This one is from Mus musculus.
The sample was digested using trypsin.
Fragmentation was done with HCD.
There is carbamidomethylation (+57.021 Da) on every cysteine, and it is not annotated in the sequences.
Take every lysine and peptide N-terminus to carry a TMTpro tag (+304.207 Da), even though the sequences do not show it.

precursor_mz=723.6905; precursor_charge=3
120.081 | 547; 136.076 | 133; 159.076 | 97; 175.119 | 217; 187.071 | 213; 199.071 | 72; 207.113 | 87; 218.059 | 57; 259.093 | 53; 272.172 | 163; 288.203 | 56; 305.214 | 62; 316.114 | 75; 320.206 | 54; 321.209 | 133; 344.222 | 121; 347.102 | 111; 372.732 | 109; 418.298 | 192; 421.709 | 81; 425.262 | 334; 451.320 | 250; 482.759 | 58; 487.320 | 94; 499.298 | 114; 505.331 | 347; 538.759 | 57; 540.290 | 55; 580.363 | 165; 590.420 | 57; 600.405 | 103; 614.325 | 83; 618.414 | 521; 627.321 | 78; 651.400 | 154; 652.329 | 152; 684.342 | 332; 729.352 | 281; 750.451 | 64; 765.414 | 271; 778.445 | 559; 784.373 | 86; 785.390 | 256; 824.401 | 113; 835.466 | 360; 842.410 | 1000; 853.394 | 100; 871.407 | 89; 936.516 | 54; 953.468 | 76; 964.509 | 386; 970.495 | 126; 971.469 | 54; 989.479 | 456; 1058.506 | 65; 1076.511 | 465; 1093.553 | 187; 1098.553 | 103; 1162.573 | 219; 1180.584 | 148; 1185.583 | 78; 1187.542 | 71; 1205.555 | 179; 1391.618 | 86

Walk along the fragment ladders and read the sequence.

Charge 3+ and m/z 723.6905 put the neutral mass of the precursor at 2168.050 Da.

Series: y; read from: C-terminus; start: water plus a proton (19.018):
y1 175.119: +156.101 = R
y2 288.203: +113.084 = L/I
y3 425.262: +137.059 = H
y4 540.290: +115.028 = D
y5 627.321: +87.031 = S
y6 684.342: +57.021 = G
y7 785.390: +101.048 = T
y8 842.410: +57.020 = G
y9 989.479: +147.069 = F
y10 1076.511: +87.032 = S
y11 1205.555: +129.044 = E
y? 1391.618: +186.063 = perhaps W, or A + D, or E + G (order unknown)
Gap from the last y ion to MH+: 777.44 = a gap that this step does not resolve

Beginning at a proton (1.007), read the b ions from the N-terminus:
b1 418.298: +417.291 = L/I with the terminal +304.21
b2 505.331: +87.033 = S
b3 618.414: +113.083 = L/I
b4 778.445: +160.031 = C(+57.02)
b5 835.466: +57.021 = G
b6 964.509: +129.043 = E
b7 1093.553: +129.044 = E
b8 1180.584: +87.031 = S

Assigned peptide LSLCGEESFGTGSDHIR, theoretical mass 2168.049 Da. Note that the steps do not separate L from I.

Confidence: 99%
Peak identities: 120.08 immonium F; 159.08 GT internal; 175.12 y1; 187.07 GE internal; 218.06 CG internal; 259.09 EE internal; 288.20 y2; 305.21 whole tag; 316.11 GEE internal; 347.10 CGE internal; 418.30 b1; 421.71 y8++; 425.26 y3; 487.32 b2-H2O; 505.33 b2; 538.76 y10++; 540.29 y4; 590.42 a3; 600.41 b3-H2O; 618.41 b3; 627.32 y5; 684.34 y6; 750.45 a4; 778.45 b4; 785.39 y7; 824.40 y8-H2O; 835.47 b5; 842.41 y8; 936.52 a6; 964.51 b6; 971.47 y9-H2O; 989.48 y9; 1058.51 y10-H2O; 1076.51 y10; 1093.55 b7; 1162.57 b8-H2O; 1180.58 b8; 1187.54 y11-H2O; 1205.56 y11; 1391.62 y13